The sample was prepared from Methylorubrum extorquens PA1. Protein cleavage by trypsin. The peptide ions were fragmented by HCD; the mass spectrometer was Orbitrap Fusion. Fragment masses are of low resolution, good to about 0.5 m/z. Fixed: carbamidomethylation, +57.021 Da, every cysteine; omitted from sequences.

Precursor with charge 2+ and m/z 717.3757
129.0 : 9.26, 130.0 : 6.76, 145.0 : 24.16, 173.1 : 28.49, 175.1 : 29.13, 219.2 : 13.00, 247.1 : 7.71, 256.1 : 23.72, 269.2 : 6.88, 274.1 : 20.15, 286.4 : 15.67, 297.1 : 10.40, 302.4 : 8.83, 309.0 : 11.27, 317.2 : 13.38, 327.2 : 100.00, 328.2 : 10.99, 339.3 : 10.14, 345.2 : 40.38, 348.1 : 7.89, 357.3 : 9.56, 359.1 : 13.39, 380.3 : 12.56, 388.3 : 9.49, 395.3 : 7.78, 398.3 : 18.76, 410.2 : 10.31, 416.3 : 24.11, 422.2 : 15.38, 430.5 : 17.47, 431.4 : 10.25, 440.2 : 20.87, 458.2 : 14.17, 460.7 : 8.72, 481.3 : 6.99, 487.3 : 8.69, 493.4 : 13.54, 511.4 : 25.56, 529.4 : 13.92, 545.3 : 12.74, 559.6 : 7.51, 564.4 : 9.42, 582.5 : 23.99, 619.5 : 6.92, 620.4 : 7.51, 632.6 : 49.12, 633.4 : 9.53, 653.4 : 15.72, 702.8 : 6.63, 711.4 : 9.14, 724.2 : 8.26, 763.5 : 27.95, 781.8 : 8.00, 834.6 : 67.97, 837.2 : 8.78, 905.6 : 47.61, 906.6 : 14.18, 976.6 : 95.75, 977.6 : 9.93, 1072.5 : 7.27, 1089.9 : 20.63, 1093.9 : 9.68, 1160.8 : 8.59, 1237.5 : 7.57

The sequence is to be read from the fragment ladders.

The precursor, m/z 717.3757 with charge state 2+, has neutral mass 1432.737 Da.

y ladder as read from the C-terminus, with water plus a proton (19.018) as the base:
y1 175.1: +156.1 = R
y3 359.1: +184.0 = a gap, perhaps A + L/I, or P + S
y4 416.3: +57.2 = G
y5 545.3: +129.0 = E
y6 632.6: +87.3 = S
y7 763.5: +130.9 = M
y8 834.6: +71.1 = A
y9 905.6: +71.0 = A
y10 976.6: +71.0 = A
y12 1160.8: +184.2 = a gap, perhaps A + L/I, or P + S
End of the y ladder to MH+: 272.9 = a gap, perhaps C(+57.02) + L/I, or S + W

b series from the N-terminal end, starting value H+ (1.007):
b2 173.1: +172.1 = a gap, perhaps A + T, or D + G
b3 274.1: +101.0 = T
b4 345.2: +71.1 = A
b5 458.2: +113.0 = L/I
b6 529.4: +71.2 = A

These singly charged ions give only part of the sequence: [172.1]TALAAAMSEG[184.0]R. L is written for L/I.

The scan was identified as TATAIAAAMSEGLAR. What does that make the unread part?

- TA: calculated 172.085, observed 172.1
- LA: calculated 184.121, observed 184.0
The whole peptide comes to 1432.734 Da, against 1432.737 measured.

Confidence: 0.99
Marked peaks: a2 (145.0), b2 (173.1), y1 (175.1), b3 (274.1), a4 (317.2), b4-H2O (327.2), b4 (345.2), y3 (359.1), y4-H2O (398.3), y4 (416.3), a5 (430.5), b5-H2O (440.2), b5 (458.2), b6-H2O (511.4), b6 (529.4), y5 (545.3), b7-H2O (582.5), y6 (632.6), b8-H2O (653.4), y7 (763.5), y8 (834.6), y9 (905.6), y9 iso1 (906.6), y10 (976.6), y10 iso1 (977.6), y11-NH3 (1072.5), y12 (1160.8)